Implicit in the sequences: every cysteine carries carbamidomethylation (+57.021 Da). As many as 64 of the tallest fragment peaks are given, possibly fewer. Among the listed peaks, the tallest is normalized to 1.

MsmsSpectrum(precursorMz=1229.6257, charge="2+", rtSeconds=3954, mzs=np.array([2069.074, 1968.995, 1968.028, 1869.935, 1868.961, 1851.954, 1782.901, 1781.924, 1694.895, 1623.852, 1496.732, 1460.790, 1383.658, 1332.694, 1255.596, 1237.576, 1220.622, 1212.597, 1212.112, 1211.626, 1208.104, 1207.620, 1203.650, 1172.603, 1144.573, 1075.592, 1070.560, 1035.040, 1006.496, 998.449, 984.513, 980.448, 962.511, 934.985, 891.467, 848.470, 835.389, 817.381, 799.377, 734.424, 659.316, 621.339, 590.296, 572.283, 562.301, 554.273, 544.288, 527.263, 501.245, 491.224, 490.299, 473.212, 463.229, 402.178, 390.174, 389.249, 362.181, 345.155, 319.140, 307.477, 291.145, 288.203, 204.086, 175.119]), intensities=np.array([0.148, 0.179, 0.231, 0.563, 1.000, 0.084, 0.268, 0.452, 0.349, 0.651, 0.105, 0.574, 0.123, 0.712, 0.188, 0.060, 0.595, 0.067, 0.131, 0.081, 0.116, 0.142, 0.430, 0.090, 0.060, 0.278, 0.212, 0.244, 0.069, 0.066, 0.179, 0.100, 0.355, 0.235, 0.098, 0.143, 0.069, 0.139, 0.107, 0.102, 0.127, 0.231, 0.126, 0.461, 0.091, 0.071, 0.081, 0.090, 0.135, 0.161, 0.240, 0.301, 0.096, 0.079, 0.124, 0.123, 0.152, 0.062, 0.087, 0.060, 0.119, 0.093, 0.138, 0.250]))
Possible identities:
1. GGGFATVSSAYKEQLNNLMTTLR - high
Chemical formula: C106H172N30O35S
Monoisotopic mass: 2457.2322 Da
Backbone bonds with an ion: 20 of 22
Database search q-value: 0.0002
Protein: Myosin heavy chain, muscle (PSYICH_LOCUS1747, A0A9P0CBR1)
Position in protein: 640-662
Organism: Psylliodes chrysocephalus
Measured neutral mass: 2457.237 Da
Stretches of unproven order: G3-F4
Assigned peaks: y16 1868.961, y11 1332.694, y13 1623.852, precursor-H2O^2+ 1220.622, y12 1460.790, b7-H2O 572.283, y15 1781.924, y10 1203.650, y8 962.511, y14 1694.895, b6-H2O 473.212, y9 1075.592, y1 175.119, y18^2+ 1035.040, y4 490.299, y16^2+ 934.985, y17 1968.028, y5 621.339, y19^2+ 1070.560, b13 1255.596, y17^2+ 984.513, b6 491.224, a5 362.181, y18 2069.074, y7 848.470, b10-H2O 817.381, b8-H2O 659.316, b7 590.296, b5 390.174, b14 1383.658, y3 389.249, a4 291.145, b15 1496.732, y6 734.424, b11-H2O 980.448, y15^2+ 891.467, a6 463.229, y2 288.203, a7 562.301, y21^2+ 1172.603, b4 319.140, b10 835.389, b11 998.449, b13-H2O 1237.576

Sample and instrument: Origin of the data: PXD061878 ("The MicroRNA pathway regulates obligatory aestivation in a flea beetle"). organism=Psylliodes chrysocephalus. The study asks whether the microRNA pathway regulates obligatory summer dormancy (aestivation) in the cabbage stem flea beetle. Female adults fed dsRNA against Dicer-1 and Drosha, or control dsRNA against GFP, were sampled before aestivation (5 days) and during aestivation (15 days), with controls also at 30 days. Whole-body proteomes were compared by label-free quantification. enzyme=trypsin. Instrument: Q Exactive; fragmentation: HCD.